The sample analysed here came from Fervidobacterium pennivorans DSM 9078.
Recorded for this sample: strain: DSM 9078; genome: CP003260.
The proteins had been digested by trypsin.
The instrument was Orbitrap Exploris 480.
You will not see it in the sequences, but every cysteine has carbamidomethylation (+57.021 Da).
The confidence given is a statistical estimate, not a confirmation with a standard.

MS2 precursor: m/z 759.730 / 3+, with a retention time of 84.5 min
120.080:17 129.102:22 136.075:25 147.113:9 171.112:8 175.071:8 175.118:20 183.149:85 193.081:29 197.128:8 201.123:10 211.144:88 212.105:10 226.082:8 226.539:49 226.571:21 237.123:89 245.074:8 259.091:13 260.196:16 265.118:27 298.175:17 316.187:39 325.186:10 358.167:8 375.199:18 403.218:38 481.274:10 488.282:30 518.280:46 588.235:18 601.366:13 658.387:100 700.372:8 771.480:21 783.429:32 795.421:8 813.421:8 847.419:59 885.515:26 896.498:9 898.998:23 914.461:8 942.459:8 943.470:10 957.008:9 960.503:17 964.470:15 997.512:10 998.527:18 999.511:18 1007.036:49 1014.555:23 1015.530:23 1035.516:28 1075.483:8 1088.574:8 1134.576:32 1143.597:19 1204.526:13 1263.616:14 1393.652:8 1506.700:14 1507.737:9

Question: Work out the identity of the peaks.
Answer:
658.39	y6
237.12	a2
1007.04	y18^2
1134.58	b10
488.28	y4
1035.52	b9
265.12	b2
885.52	y8
136.08	Imm-Y
899.00	y16^2
1014.56	y9
771.48	y7
175.12	y1
1143.60	y10
375.20	y3
998.53	y18-NH3^2
964.47	b8
1506.70	b13
1263.62	b11
259.09	internal EE
601.37	y5
943.47	b17-NH3^2
171.11	internal AV
358.17	y3-NH3
1088.57	y19^2

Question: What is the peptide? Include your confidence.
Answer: TYTDVRVEAVEENLGILAER
Match confidence: firm
Competing matches: n/a